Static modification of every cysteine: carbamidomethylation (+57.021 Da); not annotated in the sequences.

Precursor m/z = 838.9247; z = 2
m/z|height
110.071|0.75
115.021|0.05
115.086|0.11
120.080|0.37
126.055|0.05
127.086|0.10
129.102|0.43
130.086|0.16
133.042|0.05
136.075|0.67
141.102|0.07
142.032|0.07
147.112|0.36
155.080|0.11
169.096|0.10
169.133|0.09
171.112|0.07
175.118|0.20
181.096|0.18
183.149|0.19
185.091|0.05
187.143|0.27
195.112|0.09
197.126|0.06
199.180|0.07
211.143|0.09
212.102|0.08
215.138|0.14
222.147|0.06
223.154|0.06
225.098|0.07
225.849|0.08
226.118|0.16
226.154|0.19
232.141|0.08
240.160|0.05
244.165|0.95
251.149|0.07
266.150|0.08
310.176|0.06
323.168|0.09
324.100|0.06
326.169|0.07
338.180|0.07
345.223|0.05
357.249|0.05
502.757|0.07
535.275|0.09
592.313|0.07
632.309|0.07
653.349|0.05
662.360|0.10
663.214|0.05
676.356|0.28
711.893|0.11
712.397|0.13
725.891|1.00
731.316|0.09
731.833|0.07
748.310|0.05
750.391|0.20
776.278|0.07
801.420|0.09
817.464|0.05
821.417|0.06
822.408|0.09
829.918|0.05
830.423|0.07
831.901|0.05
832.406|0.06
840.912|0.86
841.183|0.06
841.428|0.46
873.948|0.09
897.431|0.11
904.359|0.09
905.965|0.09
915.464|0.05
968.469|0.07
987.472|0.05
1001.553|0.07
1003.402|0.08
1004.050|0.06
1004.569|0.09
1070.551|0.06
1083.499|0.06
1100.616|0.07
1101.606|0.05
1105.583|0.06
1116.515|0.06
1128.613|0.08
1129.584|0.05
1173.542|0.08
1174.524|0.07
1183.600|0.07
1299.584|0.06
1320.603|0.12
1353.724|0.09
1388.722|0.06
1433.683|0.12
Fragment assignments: immonium H = 110.071; immonium F = 120.080; y1-H2O = 129.102; y1-NH3 = 130.086; immonium C(cam) = 133.042; immonium Y = 136.075; y1 = 147.112; y2-H2O = 226.154; y2 = 244.165; b2 = 324.100; int(SHL) = 338.180; y3 = 357.249; b5 = 663.214; precursor-H2O++ = 829.918; precursor-H2O++ isotope = 830.423; b7 = 904.359; b9 = 1116.515; b10 = 1173.542; b11 = 1320.603; b12 = 1433.683
Top candidate: YCN[+0.9840]SHLQVLGFIPK
Match probability: 95%
Formula: C77H117N19O21S
Theoretical neutral mass: 1675.8392 Da
Bonds covered: 8 of 13
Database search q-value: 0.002
Species: Homo sapiens
Observed mass: 1675.835 Da
Stretches of unproven order: Y1-C2, N3-H5, L6-Q7, V8-L9

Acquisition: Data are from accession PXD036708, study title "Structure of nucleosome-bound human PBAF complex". The biological material was derived from Homo sapiens. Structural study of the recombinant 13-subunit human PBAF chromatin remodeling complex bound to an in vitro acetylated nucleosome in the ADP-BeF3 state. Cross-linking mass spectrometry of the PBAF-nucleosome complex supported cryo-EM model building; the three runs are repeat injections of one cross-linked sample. Sample conditions: strain: Expi293F; material: purified recombinant PBAF complex bound to acetylated nucleosome; treatment: DSS cross-linking with ADP-BeF3. Proteins were subjected to digestion with trypsin. Fragmentation: HCD; instrument: Q Exactive.